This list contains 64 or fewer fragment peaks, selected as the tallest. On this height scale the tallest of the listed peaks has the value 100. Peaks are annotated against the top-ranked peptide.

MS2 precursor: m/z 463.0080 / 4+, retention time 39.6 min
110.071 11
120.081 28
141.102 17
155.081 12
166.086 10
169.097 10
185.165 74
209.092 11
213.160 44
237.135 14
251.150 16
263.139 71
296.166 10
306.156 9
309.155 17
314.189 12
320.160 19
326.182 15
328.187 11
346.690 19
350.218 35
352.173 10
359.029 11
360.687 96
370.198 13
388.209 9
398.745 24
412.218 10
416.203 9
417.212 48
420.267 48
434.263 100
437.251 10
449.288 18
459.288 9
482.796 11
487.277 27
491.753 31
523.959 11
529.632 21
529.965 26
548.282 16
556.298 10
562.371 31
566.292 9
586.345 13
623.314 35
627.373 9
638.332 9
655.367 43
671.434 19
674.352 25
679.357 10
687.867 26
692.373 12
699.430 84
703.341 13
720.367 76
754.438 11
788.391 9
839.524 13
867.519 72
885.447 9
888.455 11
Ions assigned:
166.086: y1 +F
263.139: y2 +P
320.160: y3 +G
417.212: y4 +P
674.352: y6 +KE
788.391: y7 +N
885.447: y8 +P
491.753: y9++ +P
213.160: b2 +IV
449.288: b4 +VH
562.371: b5 +L
699.430: b6 +H
350.218: b6++
398.745: b7++ +P
867.519: b8 +A
434.263: b8++
529.632: b15+++
185.165: a2
671.434: a6
839.524: a8
141.102: int. PA-CO
155.081: int. PG
169.097: int. PA
237.135: int. VH
251.150: int. HL
306.156: int. HPA
309.155: int. PPN
388.209: int. HLH
412.218: int. KEPG
437.251: int. PPNK
487.277: int. VHLH
566.292: int. PPNKE
623.314: int. PNKEPG
110.071: imm(H)
120.081: imm(F)
529.965: b15+++ isotope
Peptide call: IVVHLHPAPPNKEPGPF
Match confidence: confident, 99%
Modified residues: none
Monoisotopic mass: 1848.0046 Da
Mass error: -0.9 ppm
Matched intensity: 65%
Residues whose order the peaks leave open: I1-V2, V3-H4, K12-E13

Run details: The sample is from Homo sapiens. Ion dissociation was performed by HCD.